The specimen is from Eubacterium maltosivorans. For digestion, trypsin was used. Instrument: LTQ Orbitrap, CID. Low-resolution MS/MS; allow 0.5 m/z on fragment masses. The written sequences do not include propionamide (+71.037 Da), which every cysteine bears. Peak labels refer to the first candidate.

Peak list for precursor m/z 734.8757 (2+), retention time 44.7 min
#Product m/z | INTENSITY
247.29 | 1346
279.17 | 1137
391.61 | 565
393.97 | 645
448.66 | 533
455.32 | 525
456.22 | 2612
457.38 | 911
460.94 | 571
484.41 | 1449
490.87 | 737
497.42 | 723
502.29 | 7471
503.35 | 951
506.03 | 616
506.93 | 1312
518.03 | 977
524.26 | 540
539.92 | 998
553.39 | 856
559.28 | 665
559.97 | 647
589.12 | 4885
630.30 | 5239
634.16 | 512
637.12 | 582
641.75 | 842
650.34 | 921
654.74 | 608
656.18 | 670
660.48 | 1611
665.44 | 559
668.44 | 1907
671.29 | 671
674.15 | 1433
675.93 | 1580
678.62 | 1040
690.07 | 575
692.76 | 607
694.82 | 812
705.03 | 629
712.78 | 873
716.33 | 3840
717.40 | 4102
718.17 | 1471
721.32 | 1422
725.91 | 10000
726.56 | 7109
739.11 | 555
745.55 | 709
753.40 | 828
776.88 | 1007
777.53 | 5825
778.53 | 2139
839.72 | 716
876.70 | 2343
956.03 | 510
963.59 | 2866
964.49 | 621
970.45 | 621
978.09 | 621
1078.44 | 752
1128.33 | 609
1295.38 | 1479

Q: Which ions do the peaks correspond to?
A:
502.29  y4
630.30  y5
777.53  y6
876.70  y7
963.59  y8
589.12  y10²⁺
484.41  b8²⁺ or y4-H2O
725.91  prec-H2O²⁺
503.35  y4 M+1
778.53  y6 M+1
964.49  y8 M+1

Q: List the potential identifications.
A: EYVNSVFKPTER 99%

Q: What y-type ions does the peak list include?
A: y4, y5, y6, y7, y8 and y10.

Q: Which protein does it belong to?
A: ATP-dependent protease ATPase subunit HslU (CPZ25_004790, A0A2A5TG64), residues 453 to 464.

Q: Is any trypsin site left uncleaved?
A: No missed cleavages.